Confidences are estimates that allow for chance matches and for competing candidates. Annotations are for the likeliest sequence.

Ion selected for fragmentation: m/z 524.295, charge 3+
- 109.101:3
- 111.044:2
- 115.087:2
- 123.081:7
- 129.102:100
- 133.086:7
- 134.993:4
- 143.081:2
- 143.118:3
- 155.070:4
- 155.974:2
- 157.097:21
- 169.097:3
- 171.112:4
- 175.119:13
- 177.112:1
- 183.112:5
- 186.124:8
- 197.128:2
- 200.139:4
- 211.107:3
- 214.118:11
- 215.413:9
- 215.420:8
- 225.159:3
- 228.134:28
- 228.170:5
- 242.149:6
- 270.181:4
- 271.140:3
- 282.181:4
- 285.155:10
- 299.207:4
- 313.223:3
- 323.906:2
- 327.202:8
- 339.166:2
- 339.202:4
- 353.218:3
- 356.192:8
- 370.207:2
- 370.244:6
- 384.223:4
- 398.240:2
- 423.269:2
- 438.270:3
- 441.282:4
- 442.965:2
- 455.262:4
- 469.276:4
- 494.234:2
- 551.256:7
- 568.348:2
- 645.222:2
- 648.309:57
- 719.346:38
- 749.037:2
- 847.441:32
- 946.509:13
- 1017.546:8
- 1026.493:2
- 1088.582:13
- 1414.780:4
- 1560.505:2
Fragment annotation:
m/z 175.119: y1 +R
m/z 494.234: y4 +FGD
m/z 551.256: y5 +G
m/z 648.309: y6 +P
m/z 719.346: y7 +A
m/z 847.441: y8 +K
m/z 946.509: y9 +V
m/z 1017.546: y10 +A
m/z 1088.582: y11 +A
m/z 1414.780: y14 +LNV
m/z 157.097: b2 +GV
m/z 270.181: b3 +L
m/z 384.223: b4 +N
m/z 129.102: a2
m/z 115.087: internal AA-CO
m/z 143.081: internal AA
m/z 143.118: internal VA-CO
m/z 169.097: internal AP
m/z 171.112: internal VA
m/z 186.124: internal NV-CO
m/z 200.139: internal KA
m/z 214.118: internal NV
m/z 228.134: internal LN
m/z 228.170: internal VK
m/z 242.149: internal VAA
m/z 285.155: internal NVA
m/z 299.207: internal AVK
m/z 327.202: internal VLN
m/z 356.192: internal NVAA
m/z 370.244: internal AAVK
m/z 398.240: internal LNVA
Ranking:
  GVLNVAAVKAPGFGDR	high, 99%
Mods: none
Calculated monoisotopic mass: 1569.8627 Da
Intensity explained: 79%
Cleavages seen: 12 of 15
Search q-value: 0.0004
Protein: Chaperonin GroEL 1 (groEL1, Q05972)
Protein positions: 268-283
Organism: Synechocystis sp.
Stretches of unproven order: G1-V2, F13-D15

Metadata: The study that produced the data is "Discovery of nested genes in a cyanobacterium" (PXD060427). The specimen is from Synechocystis sp. PCC 6803. Conditions of this sample: strain: PCC 6803 wild type; material: cells; genotype: wild type carrying rhamnose-inducible FLAG-tagged protein plasmid; medium: CD medium, high-density cultivation; time: 24 h after rhamnose induction; extract: anti-FLAG co-immunoprecipitation eluate. Proteins were proteolysed with trypsin. Source instrument: Q Exactive HF. Peaks come from MaxQuant's processed lists, in which most multiply charged fragments are given as 1+.